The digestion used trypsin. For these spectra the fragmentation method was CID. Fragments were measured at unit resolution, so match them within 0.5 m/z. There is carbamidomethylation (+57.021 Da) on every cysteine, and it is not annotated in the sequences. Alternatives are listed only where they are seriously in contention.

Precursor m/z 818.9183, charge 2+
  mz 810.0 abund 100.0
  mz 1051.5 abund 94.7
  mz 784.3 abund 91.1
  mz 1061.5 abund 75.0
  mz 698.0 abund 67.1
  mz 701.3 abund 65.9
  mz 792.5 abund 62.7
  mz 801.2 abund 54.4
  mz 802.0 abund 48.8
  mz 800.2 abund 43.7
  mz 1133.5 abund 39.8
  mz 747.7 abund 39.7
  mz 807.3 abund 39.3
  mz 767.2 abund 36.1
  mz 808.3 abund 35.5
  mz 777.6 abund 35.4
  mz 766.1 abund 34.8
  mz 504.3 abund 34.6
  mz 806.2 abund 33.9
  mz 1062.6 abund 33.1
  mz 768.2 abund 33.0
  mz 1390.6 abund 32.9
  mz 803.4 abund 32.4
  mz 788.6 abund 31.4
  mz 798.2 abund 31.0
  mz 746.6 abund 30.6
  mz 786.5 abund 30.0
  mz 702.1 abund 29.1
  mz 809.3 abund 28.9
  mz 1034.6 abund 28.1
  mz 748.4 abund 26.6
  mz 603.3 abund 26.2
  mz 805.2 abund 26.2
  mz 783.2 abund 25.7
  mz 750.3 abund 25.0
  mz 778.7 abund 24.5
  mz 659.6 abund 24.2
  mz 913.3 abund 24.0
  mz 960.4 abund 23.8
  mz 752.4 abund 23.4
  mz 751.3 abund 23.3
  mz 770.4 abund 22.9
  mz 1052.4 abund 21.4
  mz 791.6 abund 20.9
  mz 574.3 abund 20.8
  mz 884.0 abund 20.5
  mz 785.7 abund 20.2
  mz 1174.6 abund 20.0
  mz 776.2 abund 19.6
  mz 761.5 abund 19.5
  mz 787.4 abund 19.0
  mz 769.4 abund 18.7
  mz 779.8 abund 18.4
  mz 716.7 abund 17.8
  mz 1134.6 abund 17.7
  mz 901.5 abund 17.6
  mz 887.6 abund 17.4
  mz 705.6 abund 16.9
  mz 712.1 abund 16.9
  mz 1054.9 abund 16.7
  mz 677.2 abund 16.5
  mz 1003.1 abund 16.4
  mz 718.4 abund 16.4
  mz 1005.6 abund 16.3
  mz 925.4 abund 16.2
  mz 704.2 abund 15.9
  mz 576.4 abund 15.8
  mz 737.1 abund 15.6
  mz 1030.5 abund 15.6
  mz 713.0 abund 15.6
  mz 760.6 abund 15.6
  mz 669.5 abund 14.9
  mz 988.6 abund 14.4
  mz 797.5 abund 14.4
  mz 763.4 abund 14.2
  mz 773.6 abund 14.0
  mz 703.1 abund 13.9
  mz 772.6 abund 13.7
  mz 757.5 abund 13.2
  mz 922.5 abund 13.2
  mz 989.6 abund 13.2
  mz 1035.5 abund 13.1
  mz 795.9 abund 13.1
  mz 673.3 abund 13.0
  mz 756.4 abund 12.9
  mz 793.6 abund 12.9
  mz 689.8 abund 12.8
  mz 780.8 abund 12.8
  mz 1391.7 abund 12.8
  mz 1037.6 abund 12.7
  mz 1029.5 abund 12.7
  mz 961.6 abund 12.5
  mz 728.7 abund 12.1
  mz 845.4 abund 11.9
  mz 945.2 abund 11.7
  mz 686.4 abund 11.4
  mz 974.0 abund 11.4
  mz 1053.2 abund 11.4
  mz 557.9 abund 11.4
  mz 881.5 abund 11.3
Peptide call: VFSEITDEIVEVEK
ID confidence: confident
Modifications: none
Theoretical neutral mass: 1635.8243 Da
Mass error: -1.4 ppm
Backbone bonds with an ion: 7 of 13
Peak labels:
m/z 810.0: p-H2O^2
m/z 1061.5: y9
m/z 1133.5: b10
m/z 504.3: y4
m/z 1062.6: y9 13C
m/z 1390.6: y12
m/z 603.3: y5
m/z 960.4: y8
m/z 1174.6: y10
m/z 1134.6: b10 13C
m/z 576.4: b5
m/z 1391.7: y12 13C
m/z 961.6: y8 13C
m/z 845.4: y7